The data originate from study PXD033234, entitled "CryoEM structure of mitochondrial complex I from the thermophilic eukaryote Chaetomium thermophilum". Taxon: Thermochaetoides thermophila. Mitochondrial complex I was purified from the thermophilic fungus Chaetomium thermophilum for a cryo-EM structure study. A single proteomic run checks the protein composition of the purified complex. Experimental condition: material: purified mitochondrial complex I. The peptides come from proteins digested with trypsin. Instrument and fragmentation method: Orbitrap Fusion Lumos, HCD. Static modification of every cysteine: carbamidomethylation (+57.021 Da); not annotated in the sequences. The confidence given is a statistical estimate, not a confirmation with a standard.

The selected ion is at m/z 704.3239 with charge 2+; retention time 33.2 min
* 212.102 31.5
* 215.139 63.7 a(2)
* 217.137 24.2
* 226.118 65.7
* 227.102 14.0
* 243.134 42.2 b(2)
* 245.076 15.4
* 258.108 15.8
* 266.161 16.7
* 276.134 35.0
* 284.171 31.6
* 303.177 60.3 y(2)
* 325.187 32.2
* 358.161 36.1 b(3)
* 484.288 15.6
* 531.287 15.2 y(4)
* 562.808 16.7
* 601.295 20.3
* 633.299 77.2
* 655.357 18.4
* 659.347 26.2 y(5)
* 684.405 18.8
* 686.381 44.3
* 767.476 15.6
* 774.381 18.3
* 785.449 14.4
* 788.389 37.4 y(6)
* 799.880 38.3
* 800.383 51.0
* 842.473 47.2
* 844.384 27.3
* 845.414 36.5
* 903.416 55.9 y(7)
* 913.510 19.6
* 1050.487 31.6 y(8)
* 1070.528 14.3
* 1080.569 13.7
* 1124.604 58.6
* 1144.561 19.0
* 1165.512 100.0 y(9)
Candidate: LEDFDEQIDQR
Posterior probability: 99%
PTMs: none; Elemental formula: C59H90N16O24; Theoretical neutral mass: 1406.6314 Da; Explained intensity: 35%; Cleavages seen: 7 of 10; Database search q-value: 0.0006; Source protein: Uncharacterized protein (CTHT_0038100, G0S8A2); Species: Chaetomium thermophilum; Observed mass: 1406.633 Da; Order not fixed by the main ion series: L1-E2, I8-D9, Q10-R11